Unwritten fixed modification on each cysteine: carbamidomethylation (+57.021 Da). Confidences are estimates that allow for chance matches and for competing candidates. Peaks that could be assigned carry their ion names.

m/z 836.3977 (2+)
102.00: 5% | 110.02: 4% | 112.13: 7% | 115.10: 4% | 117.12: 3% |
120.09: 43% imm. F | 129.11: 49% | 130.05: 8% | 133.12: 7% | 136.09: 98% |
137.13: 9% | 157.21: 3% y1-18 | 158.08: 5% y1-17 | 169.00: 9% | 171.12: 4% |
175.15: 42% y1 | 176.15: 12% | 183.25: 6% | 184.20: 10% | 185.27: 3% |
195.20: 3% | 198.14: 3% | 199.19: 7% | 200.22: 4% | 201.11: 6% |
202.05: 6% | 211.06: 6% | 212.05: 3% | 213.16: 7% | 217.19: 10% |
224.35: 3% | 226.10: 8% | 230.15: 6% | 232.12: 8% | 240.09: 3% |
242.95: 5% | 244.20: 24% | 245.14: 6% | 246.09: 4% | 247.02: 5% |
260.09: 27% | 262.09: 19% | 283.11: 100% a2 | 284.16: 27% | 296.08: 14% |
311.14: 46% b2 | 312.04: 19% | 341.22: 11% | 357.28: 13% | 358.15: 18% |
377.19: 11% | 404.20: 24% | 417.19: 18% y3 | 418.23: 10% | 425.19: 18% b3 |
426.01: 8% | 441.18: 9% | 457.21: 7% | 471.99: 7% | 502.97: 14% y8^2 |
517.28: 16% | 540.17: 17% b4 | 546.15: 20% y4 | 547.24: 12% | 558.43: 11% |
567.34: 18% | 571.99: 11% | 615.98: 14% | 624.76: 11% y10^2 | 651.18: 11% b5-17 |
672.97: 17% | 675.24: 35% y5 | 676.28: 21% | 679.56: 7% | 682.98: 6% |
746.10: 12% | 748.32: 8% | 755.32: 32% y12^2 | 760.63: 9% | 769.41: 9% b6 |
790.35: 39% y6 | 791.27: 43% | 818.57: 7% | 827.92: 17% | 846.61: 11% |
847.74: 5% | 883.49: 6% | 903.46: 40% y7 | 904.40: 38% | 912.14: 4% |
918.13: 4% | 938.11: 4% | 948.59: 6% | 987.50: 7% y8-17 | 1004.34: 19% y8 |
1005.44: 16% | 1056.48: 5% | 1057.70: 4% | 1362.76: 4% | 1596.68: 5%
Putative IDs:
1) YFNDKTIDEELER: 0.99
Chemical formula: C73H110N18O27
Precursor error: +1.2 ppm
Backbone bonds with an ion: 11 of 12
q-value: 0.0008
Observed mass: 1670.781 Da
Order taken from the database: L11-E12

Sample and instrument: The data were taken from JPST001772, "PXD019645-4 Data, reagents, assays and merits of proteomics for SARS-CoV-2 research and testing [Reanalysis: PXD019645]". Digest: trypsin. Spectra from Orbitrap Fusion Lumos. Fragments were measured at unit resolution, so match them within 0.5 m/z.